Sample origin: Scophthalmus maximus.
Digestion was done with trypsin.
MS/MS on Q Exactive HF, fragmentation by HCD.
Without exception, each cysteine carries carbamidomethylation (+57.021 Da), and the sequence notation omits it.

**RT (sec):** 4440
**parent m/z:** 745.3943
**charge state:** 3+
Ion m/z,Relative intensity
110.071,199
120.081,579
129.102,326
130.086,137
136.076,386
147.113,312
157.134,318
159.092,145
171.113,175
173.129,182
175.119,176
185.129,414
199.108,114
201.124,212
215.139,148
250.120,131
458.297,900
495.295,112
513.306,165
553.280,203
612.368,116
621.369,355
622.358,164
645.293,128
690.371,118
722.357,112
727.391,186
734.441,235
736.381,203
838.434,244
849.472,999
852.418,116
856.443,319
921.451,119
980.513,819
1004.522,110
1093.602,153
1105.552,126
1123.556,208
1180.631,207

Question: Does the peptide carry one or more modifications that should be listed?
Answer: Modifications to report: none.

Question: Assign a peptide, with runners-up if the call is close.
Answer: {"LAAGTVVDEPTSLMDLYPTLK": 0.99}

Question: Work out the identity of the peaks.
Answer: 129.102: y1-H2O; 130.086: y1-NH3; 136.076: imm. Y; 147.113: y1; 157.134: a2; 171.113: internal-PT-CO; 173.129: internal-TV-CO; 185.129: b2; 199.108: internal-PT; 201.124: internal-TV; 215.139: internal-TL; 458.297: y4; 495.295: b6-H2O; 513.306: b6; 612.368: b7; 621.369: y5; 645.293: internal-PTSLMD; 727.391: b8; 734.441: y6; 838.434: b9-H2O; 849.472: y7; 856.443: b9; 980.513: y8; 1093.602: y9; 1123.556: b12-H2O; 1180.631: y10

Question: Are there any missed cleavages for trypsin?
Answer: No missed cleavages.